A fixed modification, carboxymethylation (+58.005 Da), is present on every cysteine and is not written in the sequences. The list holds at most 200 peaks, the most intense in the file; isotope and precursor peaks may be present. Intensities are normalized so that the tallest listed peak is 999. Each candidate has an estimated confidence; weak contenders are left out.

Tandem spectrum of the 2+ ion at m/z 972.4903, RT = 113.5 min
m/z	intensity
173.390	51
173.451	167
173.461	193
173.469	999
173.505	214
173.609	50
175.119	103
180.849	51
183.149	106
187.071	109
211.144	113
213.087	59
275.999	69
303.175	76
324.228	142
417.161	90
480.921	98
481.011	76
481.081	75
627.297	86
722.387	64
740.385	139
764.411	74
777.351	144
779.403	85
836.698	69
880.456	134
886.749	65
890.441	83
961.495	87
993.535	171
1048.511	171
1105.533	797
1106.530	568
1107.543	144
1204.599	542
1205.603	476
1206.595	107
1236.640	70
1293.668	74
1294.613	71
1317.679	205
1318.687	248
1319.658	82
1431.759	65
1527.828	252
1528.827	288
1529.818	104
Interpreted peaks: y1 175.119 | y2 303.175 | y6 777.351 | y7 890.441 | y9 1048.511 | y10 1105.533 | y11 1204.599 | y12 1317.679 | y14 1527.828 | y14^2 764.411 | b2 187.071 | b4 417.161 | b6 627.297 | b7 740.385 | int(PI-28) 183.149 | int(PI) 211.144 | int(PII) 324.228 | y10+i 1106.530 | y10+2i 1107.543 | y11+i 1205.603 | y12+i 1318.687 | y14+i 1528.827 | y14+2i 1529.818
Proposed peptide: GEETPIIVGSALCALEQR (0.99)
PTMs: only the fixed ones
Chemical formula: C82H138N22O30S
Monoisotopic mass: 1942.9670 Da
Precursor mass error: -0.5 ppm
Explained intensity: 61%
Observed mass: 1942.966 Da
Residues whose order the peaks leave open: G1-E2, E3-T4, P5-I6, S10-A11, C13-E16

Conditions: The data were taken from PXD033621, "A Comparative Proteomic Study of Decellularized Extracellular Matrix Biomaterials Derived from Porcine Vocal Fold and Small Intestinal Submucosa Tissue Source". In terms of species, the sample is from Sus scrofa. The sample: material: vocal fold; treatment: decellularized. The protease here was trypsin. Acquisition instrument: Orbitrap Fusion.